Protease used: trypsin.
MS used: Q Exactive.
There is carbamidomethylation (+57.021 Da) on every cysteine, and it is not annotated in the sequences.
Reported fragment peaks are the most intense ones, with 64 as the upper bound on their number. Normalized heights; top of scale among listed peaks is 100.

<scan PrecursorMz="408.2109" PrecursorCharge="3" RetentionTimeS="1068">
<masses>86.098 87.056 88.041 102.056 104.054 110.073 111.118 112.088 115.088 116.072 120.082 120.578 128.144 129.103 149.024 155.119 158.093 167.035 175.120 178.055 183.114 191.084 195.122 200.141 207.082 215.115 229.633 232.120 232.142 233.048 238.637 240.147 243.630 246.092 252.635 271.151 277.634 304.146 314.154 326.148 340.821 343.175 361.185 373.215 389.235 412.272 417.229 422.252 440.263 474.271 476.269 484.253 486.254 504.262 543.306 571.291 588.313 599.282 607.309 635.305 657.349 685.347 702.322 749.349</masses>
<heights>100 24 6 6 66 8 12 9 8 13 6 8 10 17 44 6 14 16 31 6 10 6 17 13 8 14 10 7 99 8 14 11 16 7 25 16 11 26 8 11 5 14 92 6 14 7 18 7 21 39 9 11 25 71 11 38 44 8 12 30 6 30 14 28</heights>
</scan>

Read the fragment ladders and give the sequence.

The precursor ion (m/z 408.2109, charge 3+) has a neutral mass of 1221.611 Da.

y ladder, starting at 19.018 for water plus a proton, read from the C-terminus:
y1 175.120: +156.102 = R
y2 232.142: +57.022 = G
y3 361.185: +129.043 = E
y4 474.271: +113.086 = L/I
y5 588.313: +114.042 = N
Gap between the last y ion and the whole peptide (MH+): 634.31 = a stretch that the mass alone does not identify

b series | from N-terminus | start H+ (1.007):
b2 304.146: +303.139 = a gap that fits M(+15.99) + R (order open)
b3 417.229: +113.083 = L/I
b4 504.262: +87.033 = S
b5 635.305: +131.043 = M
b6 749.349: +114.044 = N

What the steps support is [303.139 Da]LSMNLEGR; they leave the rest open. Read L as L or I.

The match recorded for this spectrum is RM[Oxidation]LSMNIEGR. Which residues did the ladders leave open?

RM[Oxidation] weighs 303.137, for the gap of 303.139.
Total: 1221.596 Da calculated, 1221.611 Da from the precursor.

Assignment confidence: confident
Ion assignments: 86.098 is L/I immonium; 87.056 is N immonium; 102.056 is E immonium; 104.054 is M immonium; 112.088 is R-17 immonium; 158.093 is y1-17; 175.120 is y1; 215.115 is y2-17; 232.142 is y2; 240.147 is b2-64; 243.630 is b4-18^2+; 246.092 is int. MN; 252.635 is b4^2+; 304.146 is b2; 343.175 is y3-18; 361.185 is y3; 389.235 is a3; 417.229 is b3; 440.263 is b4-64; 474.271 is y4; 476.269 is a4; 486.254 is b4-18; 504.262 is b4; 571.291 is y5-17; 588.313 is y5; 607.309 is a5; 635.305 is b5; 685.347 is b6-64; 702.322 is y6-17; 749.349 is b6